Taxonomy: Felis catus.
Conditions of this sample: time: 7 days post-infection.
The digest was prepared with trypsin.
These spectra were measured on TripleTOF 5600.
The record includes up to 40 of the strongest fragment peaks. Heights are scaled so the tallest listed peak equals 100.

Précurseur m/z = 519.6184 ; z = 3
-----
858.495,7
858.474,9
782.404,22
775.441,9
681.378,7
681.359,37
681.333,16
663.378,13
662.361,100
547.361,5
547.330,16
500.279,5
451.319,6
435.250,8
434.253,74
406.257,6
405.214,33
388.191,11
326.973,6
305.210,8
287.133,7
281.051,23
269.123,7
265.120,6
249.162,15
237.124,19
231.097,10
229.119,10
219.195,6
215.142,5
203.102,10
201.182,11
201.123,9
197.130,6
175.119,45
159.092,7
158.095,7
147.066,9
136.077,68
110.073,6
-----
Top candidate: (+304.21)-ELDLTYITER
Confidence in the match: almost certain, 99%
Modifications: an iTRAQ 8-plex tag on the N-terminus
Formula: C62[13C]7H113N16[15N]O23
Error: -4.3 ppm
Intensity explained: 71%
Bonds covered: 7 of 9
Protein: Tensin 3 (TNS3, A0ABI7X8N7)
Position in protein: 141-150
Protein's organism: Felis catus
Peak assignments: 662.361 -> b3 | 434.253 -> b1 | 136.077 -> Y immonium | 175.119 -> y1 | 681.359 -> y5 | 405.214 -> y3 | 782.404 -> y6 | 547.330 -> b2 | 203.102 -> int TE-CO | 229.119 -> int LD | 231.097 -> int TE | 201.123 -> int LD-CO | 775.441 -> b4 | 305.210 -> whole tag | 287.133 -> y2-NH3 | 158.095 -> y1-NH3 | 858.495 -> b5-H2O | 406.257 -> a1 | 500.279 -> y4-H2O